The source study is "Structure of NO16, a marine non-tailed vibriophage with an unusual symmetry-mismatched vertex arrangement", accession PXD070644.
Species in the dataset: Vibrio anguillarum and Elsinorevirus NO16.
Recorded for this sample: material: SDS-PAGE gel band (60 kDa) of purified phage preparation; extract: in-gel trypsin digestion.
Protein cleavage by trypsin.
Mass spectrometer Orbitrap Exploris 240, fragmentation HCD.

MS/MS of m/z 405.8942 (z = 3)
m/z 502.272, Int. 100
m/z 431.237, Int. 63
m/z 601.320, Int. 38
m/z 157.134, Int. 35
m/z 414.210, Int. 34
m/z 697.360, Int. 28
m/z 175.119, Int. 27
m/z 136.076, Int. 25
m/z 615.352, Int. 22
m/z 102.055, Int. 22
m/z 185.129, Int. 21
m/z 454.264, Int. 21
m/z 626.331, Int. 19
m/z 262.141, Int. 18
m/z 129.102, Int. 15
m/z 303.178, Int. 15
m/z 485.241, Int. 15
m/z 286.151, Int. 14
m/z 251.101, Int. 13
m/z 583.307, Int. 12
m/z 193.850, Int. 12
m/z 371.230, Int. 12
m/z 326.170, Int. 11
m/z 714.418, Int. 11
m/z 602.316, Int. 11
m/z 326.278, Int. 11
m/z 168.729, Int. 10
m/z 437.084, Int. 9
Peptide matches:
1. KELTELAQQR (99%)
Molecular formula: C51H90N16O18; Monoisotopic mass: 1214.6619 Da; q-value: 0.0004; Order not shown by the fragments: K1-L3, T4-E5
Peak annotations: y4 (502.272), y3 (431.237), b5 (601.320), internal LA-CO (157.134), y3-NH3 (414.210), y1 (175.119), y5 (615.352), immonium E (102.055), internal LA (185.129), b4-H2O (454.264), y2 (303.178), y2-NH3 (286.151), b5-H2O (583.307), b3 (371.230)